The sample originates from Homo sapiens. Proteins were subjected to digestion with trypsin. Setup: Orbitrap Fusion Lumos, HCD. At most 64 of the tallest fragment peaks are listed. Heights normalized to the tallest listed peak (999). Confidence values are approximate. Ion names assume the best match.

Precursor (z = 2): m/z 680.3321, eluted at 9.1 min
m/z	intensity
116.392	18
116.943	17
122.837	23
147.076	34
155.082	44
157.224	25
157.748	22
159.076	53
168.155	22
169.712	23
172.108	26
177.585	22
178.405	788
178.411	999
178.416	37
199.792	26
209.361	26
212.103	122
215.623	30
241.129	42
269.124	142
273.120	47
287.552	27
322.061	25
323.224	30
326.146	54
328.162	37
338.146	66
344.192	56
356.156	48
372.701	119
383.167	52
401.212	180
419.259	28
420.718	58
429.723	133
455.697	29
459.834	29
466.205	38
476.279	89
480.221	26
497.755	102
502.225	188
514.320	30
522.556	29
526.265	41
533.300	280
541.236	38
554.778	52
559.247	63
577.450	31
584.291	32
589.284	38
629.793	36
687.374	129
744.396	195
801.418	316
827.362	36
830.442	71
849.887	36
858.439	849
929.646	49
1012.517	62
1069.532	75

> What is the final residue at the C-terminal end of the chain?
Glycine, G.

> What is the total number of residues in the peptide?
16 residues.

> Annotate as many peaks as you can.
- b9, 858.439
- b8, 801.418
- b4, 533.300
- b7, 744.396
- y7, 502.225
- GGGP internal, 269.124
- b6, 687.374
- GGP internal, 212.103
- b3, 476.279
- b12, 1069.532
- a9, 830.442
- y8, 559.247
- b11, 1012.517
- PGGGG internal, 326.146
- PGGGS internal, 356.156
- y4-H2O, 273.120
- y8-H2O, 541.236
- y12, 827.362
- y2, 147.076
- b2, 419.259

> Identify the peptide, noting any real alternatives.
#1 [TMTpro]-GGGGPGGGGPGGGSAG, 0.99

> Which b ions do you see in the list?
b2, b3, b4, b6, b7, b8, b9, b11 and b12.

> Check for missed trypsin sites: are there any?
No missed sites.

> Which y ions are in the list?
y2, y7, y8 and y12.

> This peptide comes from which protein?
Far upstream element-binding protein 2 (KHSRP, Q92945), residues 41 to 56.